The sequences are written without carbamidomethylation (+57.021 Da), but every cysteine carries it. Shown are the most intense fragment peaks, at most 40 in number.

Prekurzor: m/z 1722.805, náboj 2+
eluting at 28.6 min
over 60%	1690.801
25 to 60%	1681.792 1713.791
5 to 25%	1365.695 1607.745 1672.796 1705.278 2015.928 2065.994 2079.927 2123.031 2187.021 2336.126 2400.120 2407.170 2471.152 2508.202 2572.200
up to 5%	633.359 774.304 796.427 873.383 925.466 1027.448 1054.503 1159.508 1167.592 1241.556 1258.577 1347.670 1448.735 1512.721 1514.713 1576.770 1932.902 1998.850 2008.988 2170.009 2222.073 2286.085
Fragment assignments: y6 633.359, y7 +Y 796.427, y8 +E 925.466, y9 +E 1054.503, y10 +L 1167.592, y12 +PT 1365.695, y13 +M[Oxidation] 1512.721, y18 2015.928, y21 +GGG 2187.021, y22 +V 2286.085, y23 +N 2400.120, y24 +A 2471.152, y25 +T 2572.200, y29^2 1514.713, y31^2 +GE 1607.745, b7 774.304, b8 +V 873.383, b11 +TAN 1159.508, b12 +V 1258.577, b20 1932.902, b21 +M[Oxidation] 2079.927, y12-18 1347.670, y13-64 1448.735, y19-64 2008.988, y20-64 2065.994, y21-64 2123.031, y21-17 2170.009, y23-64 2336.126, y24-64 2407.170, b10-18 1027.448, b12-17 1241.556, parent-64^2 1690.801, parent-18^2 1713.791
Ranked matches:
1. MVGENNEVTANVGGGSSSNKM[Oxidation]PTLEEYGTNLTK, almost certain, 99%
Elemental formula: C141H230N40O56S2
Monoisotopic mass: 3443.5821 Da
Share of listed intensity explained: 84%
Bonds covered: 16 of 32
From protein: Chaperone protein ClpC1, chloroplastic (CLPC1, Q9FI56)
Neutral mass: 3443.595 Da

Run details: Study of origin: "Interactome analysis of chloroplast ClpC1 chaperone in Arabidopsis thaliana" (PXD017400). Source species: Arabidopsis thaliana. Sample conditions: material: rosette leaf, StrepTactin affinity eluate. Enzyme used for proteolysis: trypsin. Measurements were performed with Q Exactive as the instrument.